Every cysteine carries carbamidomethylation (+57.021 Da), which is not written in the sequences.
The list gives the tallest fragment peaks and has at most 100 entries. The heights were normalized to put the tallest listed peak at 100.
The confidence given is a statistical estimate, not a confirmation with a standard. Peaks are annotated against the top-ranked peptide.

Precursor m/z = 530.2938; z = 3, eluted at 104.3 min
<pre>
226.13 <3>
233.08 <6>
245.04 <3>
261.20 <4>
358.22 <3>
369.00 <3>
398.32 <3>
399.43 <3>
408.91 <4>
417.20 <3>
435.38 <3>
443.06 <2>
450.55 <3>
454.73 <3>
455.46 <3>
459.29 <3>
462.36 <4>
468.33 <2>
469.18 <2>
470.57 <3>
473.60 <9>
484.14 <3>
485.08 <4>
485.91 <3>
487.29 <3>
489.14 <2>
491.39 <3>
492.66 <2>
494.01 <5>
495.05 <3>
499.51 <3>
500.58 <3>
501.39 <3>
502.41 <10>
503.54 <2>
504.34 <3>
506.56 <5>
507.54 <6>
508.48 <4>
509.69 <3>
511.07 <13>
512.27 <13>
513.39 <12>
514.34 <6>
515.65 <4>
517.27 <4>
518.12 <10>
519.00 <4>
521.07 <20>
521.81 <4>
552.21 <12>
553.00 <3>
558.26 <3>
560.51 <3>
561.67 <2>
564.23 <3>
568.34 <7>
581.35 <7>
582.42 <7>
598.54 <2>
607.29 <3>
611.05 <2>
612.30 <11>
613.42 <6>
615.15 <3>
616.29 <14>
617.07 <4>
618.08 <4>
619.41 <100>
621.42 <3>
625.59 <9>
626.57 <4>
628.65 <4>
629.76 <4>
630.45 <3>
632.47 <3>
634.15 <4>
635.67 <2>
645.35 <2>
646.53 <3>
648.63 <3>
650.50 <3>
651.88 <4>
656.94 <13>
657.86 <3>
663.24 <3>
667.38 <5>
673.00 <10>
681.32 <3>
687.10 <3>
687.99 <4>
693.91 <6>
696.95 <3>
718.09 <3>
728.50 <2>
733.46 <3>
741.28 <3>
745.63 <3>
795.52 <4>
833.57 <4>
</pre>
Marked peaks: b2 245.04 | b3 358.22 | y4 468.33 | y9-H2O 2+ 502.41 | y9 2+ 511.07 | b10-H2O 2+ 552.21 | b5 568.34 | y5 582.42 | y11 2+ 616.29 | y12 2+ 673.00 | y7 795.52
Plausible peptides:
#1 DELPLPENVNIVTK[+8.0142], 90%
Modifications: a heavy SILAC label on K14
Bond coverage: 6 of 13
Taxon: Staphylococcus aureus

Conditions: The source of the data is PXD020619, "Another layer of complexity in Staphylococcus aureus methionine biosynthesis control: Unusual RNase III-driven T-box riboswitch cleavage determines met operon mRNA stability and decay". The sample was obtained from Staphylococcus aureus subsp. aureus str. Newman. Proteins were digested with trypsin. Ions fragmented via CID. Fragments were measured at unit resolution, so match them within 0.5 m/z.